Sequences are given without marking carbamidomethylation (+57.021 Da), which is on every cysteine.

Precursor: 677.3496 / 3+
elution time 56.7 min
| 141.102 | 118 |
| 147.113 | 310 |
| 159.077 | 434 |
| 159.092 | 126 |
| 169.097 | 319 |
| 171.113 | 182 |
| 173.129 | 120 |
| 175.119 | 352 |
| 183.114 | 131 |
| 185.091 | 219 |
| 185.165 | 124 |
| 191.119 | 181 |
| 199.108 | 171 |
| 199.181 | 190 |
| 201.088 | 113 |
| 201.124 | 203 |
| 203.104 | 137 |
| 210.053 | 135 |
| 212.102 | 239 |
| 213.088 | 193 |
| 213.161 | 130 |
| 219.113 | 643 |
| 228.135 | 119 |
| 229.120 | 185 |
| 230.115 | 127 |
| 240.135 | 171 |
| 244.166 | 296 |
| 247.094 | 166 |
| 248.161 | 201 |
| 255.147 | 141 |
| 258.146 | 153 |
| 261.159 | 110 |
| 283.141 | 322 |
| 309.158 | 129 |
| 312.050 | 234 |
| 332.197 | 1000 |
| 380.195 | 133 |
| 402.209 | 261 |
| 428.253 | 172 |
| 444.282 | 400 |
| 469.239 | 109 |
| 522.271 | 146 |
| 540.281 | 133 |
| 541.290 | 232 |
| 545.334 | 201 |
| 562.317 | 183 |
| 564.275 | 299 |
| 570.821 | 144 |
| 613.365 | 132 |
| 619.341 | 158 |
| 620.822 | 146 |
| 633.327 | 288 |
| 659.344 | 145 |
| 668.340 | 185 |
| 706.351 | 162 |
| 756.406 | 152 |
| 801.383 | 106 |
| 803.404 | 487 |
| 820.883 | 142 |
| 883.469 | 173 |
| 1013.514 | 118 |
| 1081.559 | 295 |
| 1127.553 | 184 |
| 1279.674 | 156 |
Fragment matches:
mz,ion
147.113,y(1)+ +K
244.166,y(2)+ +P
428.253,y(4)+ +PS
883.469,y(8)+
1081.559,y(10)+ +PT
541.290,y(10)++
1279.674,y(12)+ +PT
159.077,b(2)+ +SA
230.115,b(3)+ +A
469.239,b(6)+ +PAA
212.102,b(3)-H2O+
309.158,b(4)-H2O+
380.195,b(5)-H2O+
240.135,int(AAP)
283.141,int(APN)
522.271,int(PAAPNA)
Best candidate: SAAPAAPNAPTPTAQQQPSPK (90%)
Mods: none | Calculated monoisotopic mass: 2029.0229 Da | Precursor mass error: +2.0 ppm | Cleavages seen: 9 of 20 | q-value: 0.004 | Observed mass: 2029.027 Da | Termini: one end was not made by the enzyme | Residues the ladder does not order: S1-A2, P4-A6, P7-A9, P10-T11, P12-T13, A14-Q17, P18-S19

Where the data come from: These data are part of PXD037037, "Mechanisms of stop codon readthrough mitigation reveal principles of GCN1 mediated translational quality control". The study's record names Caenorhabditis elegans and Homo sapiens. Digestion enzyme: trypsin. Which instrument and fragmentation? Q Exactive HF and HCD.